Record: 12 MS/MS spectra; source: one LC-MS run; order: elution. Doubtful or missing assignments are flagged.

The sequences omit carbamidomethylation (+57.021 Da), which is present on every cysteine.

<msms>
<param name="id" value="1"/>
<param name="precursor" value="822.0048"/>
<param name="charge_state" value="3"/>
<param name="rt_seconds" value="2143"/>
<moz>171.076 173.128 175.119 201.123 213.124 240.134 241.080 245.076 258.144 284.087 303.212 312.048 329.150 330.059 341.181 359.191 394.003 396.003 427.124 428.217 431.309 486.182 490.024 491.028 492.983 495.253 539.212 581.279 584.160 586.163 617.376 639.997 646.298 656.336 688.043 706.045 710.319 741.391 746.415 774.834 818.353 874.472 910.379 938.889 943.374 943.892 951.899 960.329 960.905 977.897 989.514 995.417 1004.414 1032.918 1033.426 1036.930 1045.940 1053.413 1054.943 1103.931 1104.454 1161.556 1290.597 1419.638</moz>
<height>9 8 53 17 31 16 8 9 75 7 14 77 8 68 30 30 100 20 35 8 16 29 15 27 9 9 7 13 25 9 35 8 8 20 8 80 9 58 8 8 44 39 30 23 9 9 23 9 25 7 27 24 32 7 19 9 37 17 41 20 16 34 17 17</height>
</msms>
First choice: TGVTSTS(+79.97)DSEEEGDDQEGEKKR
Confidence: high, 95%
Elemental formula: C92H151N28O49P
Matched intensity: 44%
Bonds covered: 14 of 21
Measured neutral mass: 2462.993 Da
Residues the ladder does not order: T1-V3, S5-D8, G13-D14, G18-E19
Ion assignments: internal VT-CO 173.13, y1 175.12, internal VT 201.12, b3-H2O 240.13, b3 258.14, y2 303.21, b4-H2O 341.18, b4 359.19, b5-H2O 428.22, y3 431.31, y8++ 495.25, y10++ 581.28, y5 617.38, y12++ 710.32, y6 746.42, y13++ 774.83, y14++ 818.35, y7 874.47, y16-H3PO4++ 910.38, y17-H3PO4++ 960.91, y8 989.51, y18-H3PO4++ 1004.41, y18++ 1053.41, y19-H3PO4++ 1054.94, y19++ 1103.93, y10 1161.56, y11 1290.60, y12 1419.64

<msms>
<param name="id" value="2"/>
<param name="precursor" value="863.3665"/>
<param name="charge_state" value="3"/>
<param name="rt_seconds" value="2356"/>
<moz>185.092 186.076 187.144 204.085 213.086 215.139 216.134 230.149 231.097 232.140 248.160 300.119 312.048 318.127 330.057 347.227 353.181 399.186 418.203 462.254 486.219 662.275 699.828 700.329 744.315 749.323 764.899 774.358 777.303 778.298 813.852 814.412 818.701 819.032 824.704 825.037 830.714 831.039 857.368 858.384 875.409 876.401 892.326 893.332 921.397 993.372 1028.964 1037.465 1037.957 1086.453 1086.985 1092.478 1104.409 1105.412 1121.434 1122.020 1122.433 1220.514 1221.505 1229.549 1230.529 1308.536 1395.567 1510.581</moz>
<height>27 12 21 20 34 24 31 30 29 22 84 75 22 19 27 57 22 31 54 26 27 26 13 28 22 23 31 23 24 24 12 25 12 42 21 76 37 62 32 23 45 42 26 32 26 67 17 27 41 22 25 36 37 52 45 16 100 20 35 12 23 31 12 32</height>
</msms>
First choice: ETSVSKEDTDHEEKTS(+79.97)NEDVTK
Confidence: high, 90%
Also possible: ETSVSKEDTDHEEKT(+79.97)SNEDVTK (very low, 10%)
The site of the modification is ambiguous.
Elemental formula: C100H163N28O50P
Matched intensity: 45%
Bonds covered: 13 of 21
Source protein: PC4 and SFRS1-interacting protein (PSIP1, F6W6Z6)
Measured neutral mass: 2587.078 Da
Residues the ladder does not order: E1-T2, S5-D8, T9-D10, K14-S16, N17-E18
Ion assignments under the best match: b2-H2O 213.09, internal SK 216.13, y2-H2O 230.15, b2 231.10, y2 248.16, b3-H2O 300.12, b3 318.13, y3 347.23, y6++ 353.18, b4-H2O 399.19, y4 462.25, b5-H2O 486.22, y12-H3PO4++ 699.83, b13++ 744.32, y7-H3PO4 774.36, precursor-H3PO4+++ 830.71, precursor-H2O+++ 857.37, b8-H2O 858.38, y8-H3PO4 875.41, b8 876.40, y18-H3PO4++ 1037.47, y18++ 1086.45, y19-H3PO4++ 1086.99, b10 1092.48, b19++ 1121.43, b21++ 1221.51, b11 1229.55, y10 1230.53
Apparently also in the isolation window: ITDSSVQTDDEDGEGR (2+, m/z 862.37): b2 215.14, y2 232.14, y4 418.20, y6 662.28, y7 777.30, y8 892.33, y9 993.37

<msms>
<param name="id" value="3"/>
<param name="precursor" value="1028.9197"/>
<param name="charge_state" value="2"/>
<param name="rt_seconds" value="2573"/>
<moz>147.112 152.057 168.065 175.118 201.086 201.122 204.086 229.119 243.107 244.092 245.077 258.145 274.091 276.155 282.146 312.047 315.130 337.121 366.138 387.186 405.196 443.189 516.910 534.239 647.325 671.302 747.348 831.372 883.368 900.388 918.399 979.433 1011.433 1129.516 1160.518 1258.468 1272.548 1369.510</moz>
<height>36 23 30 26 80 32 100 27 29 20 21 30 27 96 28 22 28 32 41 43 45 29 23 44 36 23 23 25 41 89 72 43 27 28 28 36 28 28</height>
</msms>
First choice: EVAENQQNQSS(+79.97)DLEEEK
Confidence: moderate, 80%
Also possible: EVAENQQNQS(+79.97)SDLEEEK (very low, 15%)
The site of the modification is ambiguous.
Measured neutral mass: 2055.825 Da
Ion assignments under the best match: y1 147.11, internal AE 201.09, a2 201.12, b2 229.12, internal NQ 243.11, internal EN 244.09, y2-H2O 258.15, y2 276.16, b3-H2O 282.15, internal AEN 315.13, y3-H2O 387.19, y3 405.20, internal AENQ 443.19, y4 534.24, y5 647.33, b6 671.30, y7-H3PO4 831.37, y8-H3PO4 918.40, y10-H3PO4 1160.52, y10 1258.47, y11-NH3 1369.51

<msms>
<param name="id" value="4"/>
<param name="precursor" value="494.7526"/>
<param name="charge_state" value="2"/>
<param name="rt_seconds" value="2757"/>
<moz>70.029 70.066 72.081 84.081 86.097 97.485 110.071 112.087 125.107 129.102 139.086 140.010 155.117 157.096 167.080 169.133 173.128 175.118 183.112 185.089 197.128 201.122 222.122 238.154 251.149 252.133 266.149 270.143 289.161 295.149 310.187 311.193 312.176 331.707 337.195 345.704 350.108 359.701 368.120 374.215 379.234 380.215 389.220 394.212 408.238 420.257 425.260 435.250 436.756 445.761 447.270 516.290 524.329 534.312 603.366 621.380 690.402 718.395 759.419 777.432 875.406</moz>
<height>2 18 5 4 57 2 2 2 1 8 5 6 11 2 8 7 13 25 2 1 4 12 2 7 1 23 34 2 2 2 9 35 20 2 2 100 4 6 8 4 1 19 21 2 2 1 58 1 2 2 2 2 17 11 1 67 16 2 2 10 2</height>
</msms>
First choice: LSS(+79.97)PVLHR
Confidence: very high, 99%
Elemental formula: C40H70N13O14P
Matched intensity: 73%
Bonds covered: 7 of 7
Measured neutral mass: 987.491 Da
Residues the ladder does not order: none
Ion assignments: imm(P) 70.07, imm(V) 72.08, imm(L/I) 86.10, imm(H) 110.07, imm(R-NH3) 112.09, internal PV-CO 169.13, a2 173.13, y1 175.12, b2-H2O 183.11, internal PV 197.13, b2 201.12, internal LH 251.15, b3-H3PO4 270.14, y2-NH3 295.15, y5++ 311.19, y2 312.18, y6-H3PO4++ 345.70, b3-H2O 350.11, b3 368.12, y7-H3PO4++ 389.22, y3-NH3 408.24, y3 425.26, precursor-H3PO4++ 445.76, internal PVLH 447.27, y4 524.33, y5 621.38, y6-H3PO4 690.40, y7-H3PO4 777.43, y7 875.41

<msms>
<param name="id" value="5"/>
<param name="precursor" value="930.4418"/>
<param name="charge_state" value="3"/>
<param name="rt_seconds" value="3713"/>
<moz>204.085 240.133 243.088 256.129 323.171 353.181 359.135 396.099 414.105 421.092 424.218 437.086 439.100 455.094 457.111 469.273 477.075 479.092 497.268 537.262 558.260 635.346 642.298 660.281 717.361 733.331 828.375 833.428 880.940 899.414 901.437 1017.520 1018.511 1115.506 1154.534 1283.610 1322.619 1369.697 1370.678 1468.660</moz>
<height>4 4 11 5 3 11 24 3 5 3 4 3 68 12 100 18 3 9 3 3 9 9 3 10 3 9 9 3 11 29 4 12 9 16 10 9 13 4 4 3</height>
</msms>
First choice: ASDEKEPAAPASPAPSPAPSPTPS(+79.97)PPQK
Confidence: high, 90%
Elemental formula: C118H186N31O45P
Matched intensity: 39%
Bonds covered: 9 of 27
Measured neutral mass: 2788.304 Da
Residues the ladder does not order: A1-E6, P7-A8, P10-S12, P13-A14, P15-S16, P17-A18, P19-T22, P23-S24, P25-K28
Ion assignments: internal PAA 240.13, internal PAS 256.13, internal PPQ 323.17, internal PASP 353.18, internal PASPA 424.22, y4 469.27, y10++ 558.26, y6-H3PO4 635.35, y12++ 642.30, b6 660.28, y6 733.33, b8 828.38, b9 899.41, y10-H3PO4 1017.52, y10 1115.51, b12 1154.53, y12 1283.61, b14 1322.62, y14-H3PO4 1369.70

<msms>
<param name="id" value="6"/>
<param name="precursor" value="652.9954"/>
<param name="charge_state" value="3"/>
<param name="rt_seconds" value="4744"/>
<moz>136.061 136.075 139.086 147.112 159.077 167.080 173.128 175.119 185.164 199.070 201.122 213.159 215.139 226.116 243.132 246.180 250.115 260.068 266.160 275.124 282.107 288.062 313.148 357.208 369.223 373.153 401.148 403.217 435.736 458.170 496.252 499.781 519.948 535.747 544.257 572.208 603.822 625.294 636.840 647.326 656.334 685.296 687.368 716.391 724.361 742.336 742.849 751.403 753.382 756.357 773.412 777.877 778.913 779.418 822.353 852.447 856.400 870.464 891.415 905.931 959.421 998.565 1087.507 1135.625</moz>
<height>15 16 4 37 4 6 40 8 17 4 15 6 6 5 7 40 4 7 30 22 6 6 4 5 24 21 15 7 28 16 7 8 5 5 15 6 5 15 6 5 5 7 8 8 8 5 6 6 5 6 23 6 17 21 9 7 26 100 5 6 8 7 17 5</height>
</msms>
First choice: KEEWLLAKMAVAMS(+79.97)AAK
Confidence: low, 40%
Measured neutral mass: 1955.964 Da
Ion assignments: y1 147.11, y2-NH3 201.12, b7++ 435.74, b8++ 499.78, y10-NH3++ 535.75, y10++ 544.26, precursor-NH3+++ 647.33, b13++ 751.40, b7-H2O 852.45, b7 870.46, b16++ 905.93, y9 959.42, b8 998.57, y10 1087.51

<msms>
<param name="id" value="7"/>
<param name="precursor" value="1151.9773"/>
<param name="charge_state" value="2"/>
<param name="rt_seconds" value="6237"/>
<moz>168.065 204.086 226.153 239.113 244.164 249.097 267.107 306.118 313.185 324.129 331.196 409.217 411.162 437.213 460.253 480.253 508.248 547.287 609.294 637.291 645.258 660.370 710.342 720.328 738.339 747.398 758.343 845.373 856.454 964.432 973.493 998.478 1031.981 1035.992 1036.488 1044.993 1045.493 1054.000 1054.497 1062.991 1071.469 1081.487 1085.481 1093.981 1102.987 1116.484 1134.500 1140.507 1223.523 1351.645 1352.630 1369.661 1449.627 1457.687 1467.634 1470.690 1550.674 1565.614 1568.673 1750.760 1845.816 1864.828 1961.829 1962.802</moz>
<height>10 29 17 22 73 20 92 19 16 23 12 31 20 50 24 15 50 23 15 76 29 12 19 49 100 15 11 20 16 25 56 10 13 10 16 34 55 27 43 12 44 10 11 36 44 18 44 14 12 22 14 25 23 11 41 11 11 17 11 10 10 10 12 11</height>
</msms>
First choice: HEGLAETPETS(+79.97)PESLSFS(+79.97)PK
Confidence: very high, 98%
Elemental formula: C93H145N23O41P2
Matched intensity: 67%
Bonds covered: 13 of 19
Measured neutral mass: 2301.940 Da
Residues the ladder does not order: H1-E2, P8-E9, T10-S11, P12-E13, S16-F17, P19-K20
Ion assignments: y2-H2O 226.15, a2 239.11, y2 244.16, b2-H2O 249.10, b2 267.11, b3-H2O 306.12, y3-H3PO4 313.19, b3 324.13, a4 409.22, y3 411.16, b4 437.21, y4-H3PO4 460.25, a5 480.25, b5 508.25, y5-H3PO4 547.29, a6 609.29, b6 637.29, y5 645.26, y6-H3PO4 660.37, a7 710.34, b7-H2O 720.33, b7 738.34, y7-H3PO4 747.40, y6 758.34, y7 845.37, b9 964.43, y9-H3PO4 973.49, y9 1071.47, precursor-H3PO4++ 1102.99, b11-H3PO4 1134.50, y13-H3PO4 1467.63, y13 1565.61, y14-H3PO4 1568.67, y17-NH3 1962.80

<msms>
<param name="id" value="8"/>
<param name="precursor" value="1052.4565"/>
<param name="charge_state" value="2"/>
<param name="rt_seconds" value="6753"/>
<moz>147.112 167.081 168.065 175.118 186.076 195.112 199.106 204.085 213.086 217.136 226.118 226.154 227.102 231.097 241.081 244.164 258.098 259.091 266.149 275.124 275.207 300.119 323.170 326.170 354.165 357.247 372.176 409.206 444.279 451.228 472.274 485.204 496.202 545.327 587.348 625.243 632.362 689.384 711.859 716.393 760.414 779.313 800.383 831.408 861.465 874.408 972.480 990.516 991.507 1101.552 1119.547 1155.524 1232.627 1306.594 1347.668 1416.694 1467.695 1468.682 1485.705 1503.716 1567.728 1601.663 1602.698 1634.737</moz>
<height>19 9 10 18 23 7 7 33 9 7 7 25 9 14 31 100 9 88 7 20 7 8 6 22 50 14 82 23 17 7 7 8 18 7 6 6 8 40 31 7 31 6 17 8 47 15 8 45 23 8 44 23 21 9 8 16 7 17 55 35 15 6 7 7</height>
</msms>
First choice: EELMSS(+79.97)DLEETAGSTSLPK
Confidence: high, 85%
Also possible: EELMS(+79.97)SDLEETAGSTSLPK (very low, 15%)
The site of the modification is ambiguous.
Elemental formula: C83H139N20O39PS
Matched intensity: 59%
Bonds covered: 15 of 18
Measured neutral mass: 2102.898 Da
Residues the ladder does not order: M4-S6
Ion assignments under the best match: y1 147.11, y2-H2O 226.15, a2 231.10, b2-H2O 241.08, y2 244.16, b2 259.09, b3-H2O 354.17, y3 357.25, b3 372.18, y4 444.28, b4-H2O 485.20, y5 545.33, y6 632.36, y7 689.38, y8 760.41, y9 861.47, y10 990.52, y11-H2O 1101.55, y11 1119.55, y12 1232.63, y13 1347.67, y14-H3PO4 1416.69, y15-H3PO4 1503.72, y16-H3PO4 1634.74

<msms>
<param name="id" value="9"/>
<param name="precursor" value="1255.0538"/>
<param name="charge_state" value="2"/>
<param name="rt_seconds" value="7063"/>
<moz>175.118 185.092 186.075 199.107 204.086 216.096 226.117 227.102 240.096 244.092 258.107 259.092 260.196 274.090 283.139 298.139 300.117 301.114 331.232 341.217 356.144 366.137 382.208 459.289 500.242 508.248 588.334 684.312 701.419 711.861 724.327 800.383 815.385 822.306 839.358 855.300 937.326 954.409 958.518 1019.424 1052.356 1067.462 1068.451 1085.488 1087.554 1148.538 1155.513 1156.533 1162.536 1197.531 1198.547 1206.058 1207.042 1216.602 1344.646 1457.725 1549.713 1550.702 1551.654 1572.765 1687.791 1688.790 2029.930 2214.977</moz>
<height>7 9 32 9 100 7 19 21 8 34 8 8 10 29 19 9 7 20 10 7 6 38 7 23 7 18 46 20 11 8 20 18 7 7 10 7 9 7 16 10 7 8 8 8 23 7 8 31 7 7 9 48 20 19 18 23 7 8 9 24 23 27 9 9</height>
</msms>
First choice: VPGQGS(+79.97)SEDDLQEEEQIEQAIK
Confidence: moderate, 70%
Also possible: VPGQGSS(+79.97)EDDLQEEEQIEQAIK (very low, 25%)
The site of the modification is ambiguous.
Measured neutral mass: 2508.093 Da
Ion assignments under the best match: internal QE-H2O 240.10, internal QE 258.11, internal EE 259.09, y2 260.20, internal PGQ 283.14, y3 331.23, b4 382.21, y4 459.29, b6-H3PO4 508.25, y5 588.33, y6 701.42, b8-H3PO4 724.33, b8 822.31, b9-H3PO4 839.36, b9 937.33, y8 958.52, b10 1052.36, b11-H3PO4 1067.46, y9 1087.55, y21-H3PO4++ 1156.53, precursor-H3PO4++ 1206.06, y10 1216.60, y11 1344.65, y12 1457.73, y13 1572.77, y14 1687.79, y14 M+1 1688.79, y18-H3PO4 2029.93, y20-H3PO4 2214.98

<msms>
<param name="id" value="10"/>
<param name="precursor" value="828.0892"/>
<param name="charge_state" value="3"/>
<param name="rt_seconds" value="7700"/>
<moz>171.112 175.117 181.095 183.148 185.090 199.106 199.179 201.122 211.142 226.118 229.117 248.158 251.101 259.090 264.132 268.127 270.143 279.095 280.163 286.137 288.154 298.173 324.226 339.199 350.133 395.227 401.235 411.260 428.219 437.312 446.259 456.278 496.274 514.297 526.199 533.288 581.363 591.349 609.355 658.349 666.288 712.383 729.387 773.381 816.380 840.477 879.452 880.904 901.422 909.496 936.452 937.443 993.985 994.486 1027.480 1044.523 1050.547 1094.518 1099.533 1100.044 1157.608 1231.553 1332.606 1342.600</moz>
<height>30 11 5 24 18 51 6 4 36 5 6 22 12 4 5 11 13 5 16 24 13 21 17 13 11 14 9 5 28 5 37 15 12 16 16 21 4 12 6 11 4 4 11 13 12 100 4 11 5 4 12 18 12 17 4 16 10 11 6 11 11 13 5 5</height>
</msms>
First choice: TPSPLILEGTIEHSS(+79.97)PPLSPTTK
Confidence: high, 95%
Also possible: TPSPLILEGTIEHS(+79.97)SPPLSPTTK (very low, 5%)
The site of the modification is ambiguous.
Elemental formula: C107H177N26O39P
Matched intensity: 67%
Bonds covered: 12 of 22
Measured neutral mass: 2481.246 Da
Residues the ladder does not order: T1-P2, P4-L5, G9-E12, S14-S15, P16-L18, P20-T21, T22-K23
Ion assignments under the best match: a2 171.11, b2-H2O 181.10, internal PL-CO 183.15, internal PS 185.09, b2 199.11, internal LS 201.12, internal PL 211.14, y2 248.16, b3-H2O 268.13, internal SPL-H2O 280.16, b3 286.14, internal SPL 298.17, internal PLI 324.23, internal PSPL 395.23, internal SPLI 411.26, internal PLIL 437.31, y4 446.26, b5 496.27, y5 533.29, a6 581.36, b6-H2O 591.35, b6 609.36, b14-H2O++ 729.39, y15++ 816.38, y8 840.48, y16++ 880.90, y9-H3PO4 909.50, y17++ 937.44, y18++ 993.99, y18++ M+1 994.49, y10 1094.52, y11 1231.55, y12-H2O 1342.60

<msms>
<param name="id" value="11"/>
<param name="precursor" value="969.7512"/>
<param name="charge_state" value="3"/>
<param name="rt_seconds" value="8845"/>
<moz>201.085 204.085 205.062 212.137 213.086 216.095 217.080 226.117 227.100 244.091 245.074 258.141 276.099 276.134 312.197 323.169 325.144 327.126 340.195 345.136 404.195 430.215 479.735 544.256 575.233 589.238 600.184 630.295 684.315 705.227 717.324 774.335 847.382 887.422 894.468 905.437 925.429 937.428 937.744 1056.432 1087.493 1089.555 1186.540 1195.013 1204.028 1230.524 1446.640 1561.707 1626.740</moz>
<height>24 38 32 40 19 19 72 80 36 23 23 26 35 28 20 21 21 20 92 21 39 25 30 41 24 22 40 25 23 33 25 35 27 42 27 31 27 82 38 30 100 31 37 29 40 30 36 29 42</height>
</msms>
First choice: KM(+15.99)GAPESGLAEYLFDKHTLGDS(+79.97)DNES
Confidence: low, 50%
Also possible: KM(+15.99)GAPESGLAEYLFDKHTLGDSDNES(+79.97) (very low, 25%); KM(+15.99)GAPESGLAEYLFDKHT(+79.97)LGDSDNES (very low, 10%)
The site of the modification is ambiguous.
Measured neutral mass: 2906.232 Da
Ion assignments under the best match: b2-CH4SO 212.14, y2-H2O 217.08, internal GAP 226.12, internal M(+15.99)GA 276.10, b2 276.13, b4-CH4SO 340.20, b4 404.20, b10++ 479.74, b11++ 544.26, b6 630.30, y7-H3PO4 705.23, b7 717.32, b8 774.34, b9 887.42, b10-CH4SO 894.47, b17-NH3++ 937.43, y10-H3PO4 1056.43, b11 1087.49, y21-H2O++ 1195.01, y13-H3PO4 1446.64

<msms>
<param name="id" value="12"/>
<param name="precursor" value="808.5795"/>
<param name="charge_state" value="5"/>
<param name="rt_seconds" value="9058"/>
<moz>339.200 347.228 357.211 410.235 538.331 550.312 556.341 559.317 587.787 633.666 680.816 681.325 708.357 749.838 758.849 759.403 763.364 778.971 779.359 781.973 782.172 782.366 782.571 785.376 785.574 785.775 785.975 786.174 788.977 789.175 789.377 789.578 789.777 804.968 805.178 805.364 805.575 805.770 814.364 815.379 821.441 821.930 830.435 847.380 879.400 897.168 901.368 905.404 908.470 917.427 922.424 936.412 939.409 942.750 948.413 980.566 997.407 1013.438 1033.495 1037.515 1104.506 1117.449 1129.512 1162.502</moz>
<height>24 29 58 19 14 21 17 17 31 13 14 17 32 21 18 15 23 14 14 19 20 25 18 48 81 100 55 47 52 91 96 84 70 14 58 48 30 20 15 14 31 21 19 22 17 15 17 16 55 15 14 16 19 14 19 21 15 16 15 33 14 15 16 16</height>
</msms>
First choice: EKVAKPDLVHQEAVDKEESYES(+79.97)SGEHESLTMESLK
Confidence: low, 45%
Also possible: EKVAKPDLVHQEAVDKEESYESS(+79.97)GEHESLTMESLK (very low, 35%)
The site of the modification is ambiguous.
Measured neutral mass: 4037.861 Da
Ion assignments under the best match: b3-H2O 339.20, y3 347.23, b3 357.21, b4-H2O 410.24, b5-H2O 538.33, b10-H2O++ 550.31, b5 556.34, b10++ 559.32, y10++ 587.79, y12++ 680.82, y6 708.36, y14-H3PO4++ 758.85, precursor-H3PO4^5 788.98, precursor-H3PO4^5 M+1 789.18, precursor-H3PO4^5 M+2 789.38, precursor-H3PO4^5 M+3 789.58, precursor-H2O^5 804.97, precursor-NH3^5 805.18, y7 821.44, b15-NH3++ 821.93, b15++ 830.44, y8 908.47, y17-H3PO4++ 948.41, b9 980.57, y17++ 997.41, y9 1037.52, y19-H2O++ 1117.45

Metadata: The study's record names Macaca mulatta and Rattus norvegicus. The study develops an antibody-free, single-shot LC-MS/MS method to profile phosphorylation across the whole heat-stable tau protein, first in young versus aged rat frontal cortex and then in rhesus macaque prefrontal cortex. Macaques of different ages, young (<18 years) and aged (>18 years), including an aged animal with known low tau phosphorylation, were analysed. Each sample was run as total lysate and after TiO2 phosphopeptide enrichment, using either DTT or TCEP reduction. Peptides were generated by digestion with trypsin. Spectra were acquired on Q Exactive.